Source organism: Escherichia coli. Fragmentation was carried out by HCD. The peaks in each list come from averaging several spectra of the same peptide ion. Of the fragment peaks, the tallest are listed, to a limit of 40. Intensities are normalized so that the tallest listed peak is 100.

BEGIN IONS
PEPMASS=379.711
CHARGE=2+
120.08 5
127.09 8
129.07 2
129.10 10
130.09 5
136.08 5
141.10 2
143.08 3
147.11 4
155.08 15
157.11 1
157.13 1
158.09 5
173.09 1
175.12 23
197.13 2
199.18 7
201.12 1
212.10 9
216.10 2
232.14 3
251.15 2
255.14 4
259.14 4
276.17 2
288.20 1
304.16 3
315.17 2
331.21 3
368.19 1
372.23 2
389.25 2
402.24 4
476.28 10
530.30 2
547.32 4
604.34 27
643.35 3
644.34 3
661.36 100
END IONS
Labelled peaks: 175.12 y1+; 276.17 y2+; 389.25 y3+; 476.28 y4+; 547.32 y5+; 604.34 y6+; 661.36 y7+; 155.08 b2+; 212.10 b3+; 157.11 y1-H2O+; 158.09 y1-NH3+; 259.14 y2-NH3+; 372.23 y3-NH3+; 643.35 y7-H2O+; 644.34 y7-NH3+; 127.09 a2+; 129.07 internal GA; 201.12 internal SL; 216.10 internal GAS
Likeliest peptide: PGGASLTR (99%)
Elemental formula: C31H55N11O11
Cleavages seen: 7 of 7